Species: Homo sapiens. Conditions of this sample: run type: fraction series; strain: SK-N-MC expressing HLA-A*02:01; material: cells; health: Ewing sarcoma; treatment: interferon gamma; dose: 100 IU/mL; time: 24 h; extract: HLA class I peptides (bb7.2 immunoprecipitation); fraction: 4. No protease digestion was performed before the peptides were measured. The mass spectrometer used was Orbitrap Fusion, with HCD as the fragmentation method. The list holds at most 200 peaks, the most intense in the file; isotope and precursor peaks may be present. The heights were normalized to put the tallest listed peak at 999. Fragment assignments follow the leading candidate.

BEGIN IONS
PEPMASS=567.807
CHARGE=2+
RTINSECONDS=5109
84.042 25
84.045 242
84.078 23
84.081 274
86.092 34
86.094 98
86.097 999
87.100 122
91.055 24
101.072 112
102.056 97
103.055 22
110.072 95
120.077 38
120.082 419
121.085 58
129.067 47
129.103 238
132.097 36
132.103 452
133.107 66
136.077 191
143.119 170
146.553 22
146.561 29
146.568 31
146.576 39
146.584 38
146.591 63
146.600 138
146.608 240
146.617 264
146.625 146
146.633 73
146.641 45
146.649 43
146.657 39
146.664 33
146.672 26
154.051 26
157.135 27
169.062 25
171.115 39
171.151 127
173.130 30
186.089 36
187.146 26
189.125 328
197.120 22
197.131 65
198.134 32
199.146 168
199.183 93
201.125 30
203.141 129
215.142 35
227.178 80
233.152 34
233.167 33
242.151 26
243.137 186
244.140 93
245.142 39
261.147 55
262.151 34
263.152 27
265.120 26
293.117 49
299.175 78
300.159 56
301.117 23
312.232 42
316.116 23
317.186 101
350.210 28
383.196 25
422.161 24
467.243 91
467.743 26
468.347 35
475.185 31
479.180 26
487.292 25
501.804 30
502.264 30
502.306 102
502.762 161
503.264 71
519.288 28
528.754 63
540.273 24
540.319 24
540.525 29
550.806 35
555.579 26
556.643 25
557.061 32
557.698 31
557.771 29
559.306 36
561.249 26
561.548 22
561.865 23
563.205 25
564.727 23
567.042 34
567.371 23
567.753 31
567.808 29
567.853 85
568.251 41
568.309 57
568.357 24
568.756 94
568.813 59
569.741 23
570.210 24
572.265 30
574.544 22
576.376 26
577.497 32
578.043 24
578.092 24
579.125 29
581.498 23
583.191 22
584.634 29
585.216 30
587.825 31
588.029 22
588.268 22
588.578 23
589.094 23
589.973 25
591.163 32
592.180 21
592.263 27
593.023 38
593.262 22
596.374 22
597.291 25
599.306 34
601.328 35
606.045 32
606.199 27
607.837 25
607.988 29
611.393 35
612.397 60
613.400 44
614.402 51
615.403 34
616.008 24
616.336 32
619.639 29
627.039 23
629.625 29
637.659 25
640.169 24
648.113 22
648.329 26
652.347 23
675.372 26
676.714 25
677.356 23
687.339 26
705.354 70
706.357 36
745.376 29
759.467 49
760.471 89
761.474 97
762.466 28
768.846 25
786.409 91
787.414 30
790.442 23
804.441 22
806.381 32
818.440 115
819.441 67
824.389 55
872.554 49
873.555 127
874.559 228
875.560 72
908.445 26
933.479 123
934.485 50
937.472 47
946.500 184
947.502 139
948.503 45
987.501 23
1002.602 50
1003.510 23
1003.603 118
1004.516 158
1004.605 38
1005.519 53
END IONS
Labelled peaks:
- 132.103: y1
- 189.125: y2
- 317.186: y3
- 487.292: y5
- 616.336: y6
- 745.376: y7
- 908.445: y8
- 227.178: b2
- 519.288: b4
- 648.329: b5
- 705.354: b6
- 818.440: b7
- 946.500: b8
- 171.115: y2-H2O
- 299.175: y3-H2O
- 300.159: y3-NH3
- 599.306: y6-NH3
- 687.339: b6-H2O
- 199.183: a2
- 677.356: a6
- 790.442: a7
- 567.808: precursor 2+
- 316.116: int. EEG
- 422.161: int. YEE
- 479.180: int. YEEG
- 84.045: imm(E-H2O)
- 86.097: imm(L/I)
- 101.072: imm(Q)
- 102.056: imm(E)
- 136.077: imm(Y)
- 87.100: imm(L/I) isotope
- 133.107: y1 isotope
- 706.357: b6 isotope
- 819.441: b7 isotope
- 947.502: b8 isotope
- 948.503: b8 2nd isotope
Match: ILYEEGIQGL 99%
Chemical formula: C52H83N11O17
Monoisotopic mass: 1133.5968 Da
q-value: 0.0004
Protein match: Mitochondrial S-adenosylmethionine carrier protein (SLC25A26, Q70HW3)
Residues: 131-140
Organism: Homo sapiens
Precursor neutral mass: 1133.599 Da
Order taken from the database: none
Probable second peptide in the scan: VVISSDGQFAL [z=2] - b2 199.146, y2 203.141, b3 312.232, y3 350.210, b6 601.328, b8 786.409, y8 824.389, b9 933.479, y9 937.472, b10 1004.516